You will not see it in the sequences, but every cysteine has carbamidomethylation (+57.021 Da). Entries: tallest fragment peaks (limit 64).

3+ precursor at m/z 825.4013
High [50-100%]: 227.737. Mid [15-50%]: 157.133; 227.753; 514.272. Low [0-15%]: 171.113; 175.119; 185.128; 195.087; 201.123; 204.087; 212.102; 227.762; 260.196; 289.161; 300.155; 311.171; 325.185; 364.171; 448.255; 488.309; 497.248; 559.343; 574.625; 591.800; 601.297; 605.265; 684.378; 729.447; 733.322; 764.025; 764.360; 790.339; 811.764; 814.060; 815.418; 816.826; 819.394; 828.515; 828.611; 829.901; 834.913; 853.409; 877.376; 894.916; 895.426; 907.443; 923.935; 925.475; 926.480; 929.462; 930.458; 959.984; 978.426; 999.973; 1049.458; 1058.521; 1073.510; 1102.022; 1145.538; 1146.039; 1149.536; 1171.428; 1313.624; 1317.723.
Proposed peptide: LASGFGEDADGHCDTIVAVAEVIK
Confidence: highly likely, 90%
Modified residues: only the fixed ones
Monoisotopic mass: 2473.1795 Da
Precursor error: +1.0 ppm
Explained intensity: 32%
Measured neutral mass: 2473.182 Da
Order taken from the database: L1-A2, G6-H12, C13-I16, A18-V19, E21-V22, I23-K24
Peak identities: [(157.133, "a2"), (1146.039, "y22²⁺ M+1"), (185.128, "b2"), (819.394, "precursor-H2O³⁺"), (999.973, "y19²⁺"), (1145.538, "y22²⁺"), (1049.458, "b21-H2O²⁺"), (764.360, "y22³⁺ M+1"), (828.515, "y8"), (729.447, "y7"), (1073.510, "y20²⁺"), (260.196, "y2"), (300.155, "int VAE"), (1102.022, "y21²⁺"), (559.343, "y5"), (311.171, "b4-H2O"), (764.025, "y22³⁺"), (488.309, "y4"), (1317.723, "y12")]
Another precursor seems to contribute: ATSDFAFITSSSLVATSGQSNDNR/3 at m/z 826.06, with y1 175.119, y2 289.161, y5 605.265, y6 733.322, y7 790.339, b8 853.409, y8 877.376, y9 978.426

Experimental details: Proteins were digested with trypsin. Peptides were fragmented with HCD.